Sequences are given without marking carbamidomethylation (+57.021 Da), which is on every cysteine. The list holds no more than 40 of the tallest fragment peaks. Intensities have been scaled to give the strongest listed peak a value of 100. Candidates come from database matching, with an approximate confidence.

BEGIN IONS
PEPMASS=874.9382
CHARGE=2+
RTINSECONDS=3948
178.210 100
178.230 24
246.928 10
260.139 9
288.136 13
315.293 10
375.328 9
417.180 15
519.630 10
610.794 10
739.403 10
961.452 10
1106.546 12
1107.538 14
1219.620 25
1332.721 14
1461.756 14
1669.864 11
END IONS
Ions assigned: 260.139 is a2, 288.136 is b2, 417.180 is b3, 1106.546 is y9, 1219.620 is y10, 1332.721 is y11, 1461.756 is y12
Best hit: TWEILK[GG]EDESGSLK
Confidence: likely, 80%
Other candidates: TWEILKEDESGSLK[GG] (unlikely, 10%)
These differ only in where the modification sits.
Measured neutral mass: 1747.862 Da

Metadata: The sample derives from Homo sapiens. Sample details: strain: HEK293T; material: cells; genotype: mysterin RING finger mutant (H4014N) overexpression; extract: K-ε-GG ubiquitin remnant peptide enrichment. Digestion: trypsin. Instrument: Orbitrap Fusion Lumos (fragmentation by HCD).